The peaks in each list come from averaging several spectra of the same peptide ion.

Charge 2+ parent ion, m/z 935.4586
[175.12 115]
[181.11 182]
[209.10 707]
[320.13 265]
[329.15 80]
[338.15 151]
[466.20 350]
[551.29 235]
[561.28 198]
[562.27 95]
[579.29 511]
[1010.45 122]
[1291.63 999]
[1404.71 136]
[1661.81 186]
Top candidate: HAEQLPALFNGMPMGTR (almost certain, 99%)
Modified residues: none; Chemical formula: C81H128N24O23S2; Bond coverage: 8 of 16; Source protein: Acetylglutamate kinase (argB, P0A6C8); Species: Escherichia coli; Order not shown by the fragments: H1-A2, P6-A7, F9-M12, P13-T16
Ion assignments:
1291.63 y12
209.10 b2
579.29 b5
466.20 b4
320.13 b3-H2O
551.29 a5
561.28 y5
1661.81 y15
181.11 a2
338.15 b3
1404.71 y13
1010.45 y9
175.12 y1
562.27 y10++
329.15 int. AEQ

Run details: The material is from Escherichia coli. Tandem mass spectra were obtained by HCD.